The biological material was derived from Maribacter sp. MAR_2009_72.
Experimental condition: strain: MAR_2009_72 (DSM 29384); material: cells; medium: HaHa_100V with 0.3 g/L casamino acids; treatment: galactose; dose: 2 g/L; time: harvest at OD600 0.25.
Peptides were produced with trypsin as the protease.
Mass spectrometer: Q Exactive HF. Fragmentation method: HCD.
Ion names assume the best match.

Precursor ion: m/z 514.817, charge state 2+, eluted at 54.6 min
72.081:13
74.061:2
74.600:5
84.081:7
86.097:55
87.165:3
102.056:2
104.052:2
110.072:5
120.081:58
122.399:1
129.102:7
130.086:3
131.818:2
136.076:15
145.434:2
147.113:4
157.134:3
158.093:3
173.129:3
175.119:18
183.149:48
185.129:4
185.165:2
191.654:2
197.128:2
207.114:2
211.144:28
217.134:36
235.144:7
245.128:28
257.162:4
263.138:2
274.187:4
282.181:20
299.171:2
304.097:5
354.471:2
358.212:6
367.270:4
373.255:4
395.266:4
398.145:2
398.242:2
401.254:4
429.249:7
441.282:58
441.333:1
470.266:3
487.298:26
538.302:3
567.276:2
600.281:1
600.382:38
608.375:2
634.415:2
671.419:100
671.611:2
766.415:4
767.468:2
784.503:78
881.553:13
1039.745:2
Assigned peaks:
175.119	y_1 +R
274.187	y_2 +V
373.255	y_3 +V
487.298	y_4 +N
600.382	y_5 +I
671.419	y_6 +A
784.503	y_7 +L
881.553	y_8 +P
441.282	y_8²⁺
245.128	b_2 +FP
358.212	b_3 +L
429.249	b_4 +A
158.093	y_1-NH3
257.162	y_2-NH3
217.134	a_2
401.254	a_4
157.134	LA-CO internal
183.149	PL-CO internal
185.129	LA internal
211.144	PL internal
282.181	PLA internal
299.171	AIN internal
395.266	PLAI internal
398.242	AINV internal
608.375	PLAINV internal
72.081	imm. V
86.097	imm. L/I
120.081	imm. F
Suggested sequence: FPLAINVVR (prob. 0.99)
PTMs: none
Molecular formula: C49H81N13O11
Theoretical neutral mass: 1027.6179 Da
Backbone bonds with an ion: 8 of 8
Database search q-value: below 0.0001
Measured neutral mass: 1027.619 Da
Order not shown by the fragments: none